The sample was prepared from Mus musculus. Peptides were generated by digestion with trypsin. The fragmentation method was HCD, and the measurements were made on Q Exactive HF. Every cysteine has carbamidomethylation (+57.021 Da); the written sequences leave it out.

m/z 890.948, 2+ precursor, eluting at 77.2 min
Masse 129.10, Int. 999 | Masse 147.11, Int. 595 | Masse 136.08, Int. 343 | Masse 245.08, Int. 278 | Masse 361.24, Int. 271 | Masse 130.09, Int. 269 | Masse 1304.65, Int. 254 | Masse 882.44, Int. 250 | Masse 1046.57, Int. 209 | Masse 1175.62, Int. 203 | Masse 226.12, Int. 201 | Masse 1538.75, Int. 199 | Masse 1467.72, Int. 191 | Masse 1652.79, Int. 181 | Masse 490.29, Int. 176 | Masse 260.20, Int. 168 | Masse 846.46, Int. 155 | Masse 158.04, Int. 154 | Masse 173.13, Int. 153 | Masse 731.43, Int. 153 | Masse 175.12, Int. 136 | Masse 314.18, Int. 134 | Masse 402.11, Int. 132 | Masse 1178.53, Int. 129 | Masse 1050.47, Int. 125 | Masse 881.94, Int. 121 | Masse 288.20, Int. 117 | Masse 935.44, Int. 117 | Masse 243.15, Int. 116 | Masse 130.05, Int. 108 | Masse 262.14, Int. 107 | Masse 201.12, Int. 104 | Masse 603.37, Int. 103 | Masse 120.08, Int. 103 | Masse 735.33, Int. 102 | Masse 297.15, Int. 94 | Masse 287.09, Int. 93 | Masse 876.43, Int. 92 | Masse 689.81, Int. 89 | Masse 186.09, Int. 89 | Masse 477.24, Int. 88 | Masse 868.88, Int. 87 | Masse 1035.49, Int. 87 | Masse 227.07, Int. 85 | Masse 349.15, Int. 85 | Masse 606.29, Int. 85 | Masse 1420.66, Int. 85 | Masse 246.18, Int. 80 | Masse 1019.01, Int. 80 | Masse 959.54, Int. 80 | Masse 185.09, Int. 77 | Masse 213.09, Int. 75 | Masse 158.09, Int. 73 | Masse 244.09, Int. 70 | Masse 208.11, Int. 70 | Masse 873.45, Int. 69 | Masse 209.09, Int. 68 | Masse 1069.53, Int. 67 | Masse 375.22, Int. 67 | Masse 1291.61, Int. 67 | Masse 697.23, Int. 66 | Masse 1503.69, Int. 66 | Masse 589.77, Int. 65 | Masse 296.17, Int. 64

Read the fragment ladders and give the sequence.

Since the precursor at m/z 890.948 has charge 2+, its neutral mass is 1779.881 Da.

The y ions, taken from the C-terminus, build up from water plus a proton (19.018):
y1 147.11: +128.09 = K
y2 260.20: +113.09 = L/I
y3 361.24: +101.04 = T
y4 490.29: +129.05 = E
y5 603.37: +113.08 = L/I
y6 731.43: +128.06 = Q
y7 846.46: +115.03 = D
y8 959.54: +113.08 = L/I
y9 1046.57: +87.03 = S
y10 1175.62: +129.05 = E
y11 1304.65: +129.03 = E
y12 1467.72: +163.07 = Y
y13 1538.75: +71.03 = A
y14 1652.79: +114.04 = N
From the last y ion to the whole peptide (MH+): 128.10 = K

The b ladder begins at 1.007 (a proton) and is read from the N-terminus:
b2 243.15: +242.14 = a gap that could be E + L/I, or K + N
b3 314.18: +71.03 = A
b4 477.24: +163.06 = Y
b5 606.29: +129.05 = E
b6 735.33: +129.04 = E
b8 935.44: +200.11 = a gap that could be L/I + S, or T + V
b9 1050.47: +115.03 = D
b10 1178.53: +128.06 = Q
b11 1291.61: +113.08 = L/I
b12 1420.66: +129.05 = E
MH+ - H2O - last b ion: 342.22 = a stretch of undetermined residues

Answer: the peptide is KNAYEESLDQLETLK, with calculated mass 1779.889 Da. These steps cannot tell L from I.

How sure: 0.99
Ions assigned: 129.10 = y1-H2O | 130.09 = y1-NH3 | 136.08 = immonium Y | 147.11 = y1 | 158.09 = internal NA-CO | 173.13 = internal SL-CO | 186.09 = internal NA | 201.12 = internal SL | 226.12 = b2-NH3 | 243.15 = b2 | 244.09 = internal DQ | 260.20 = y2 | 296.17 = b3-H2O | 297.15 = b3-NH3 | 314.18 = b3 | 349.15 = internal NAY | 361.24 = y3 | 477.24 = b4 | 490.29 = y4 | 589.77 = b10 2+ | 603.37 = y5 | 606.29 = b5 | 731.43 = y6 | 735.33 = b6 | 846.46 = y7 | 881.94 = parent-H2O 2+ | 882.44 = parent-NH3 2+ | 935.44 = b8 | 959.54 = y8 | 1046.57 = y9 | 1050.47 = b9 | 1175.62 = y10 | 1178.53 = b10 | 1291.61 = b11 | 1304.65 = y11 | 1420.66 = b12 | 1467.72 = y12 | 1503.69 = b13-H2O | 1538.75 = y13 | 1652.79 = y14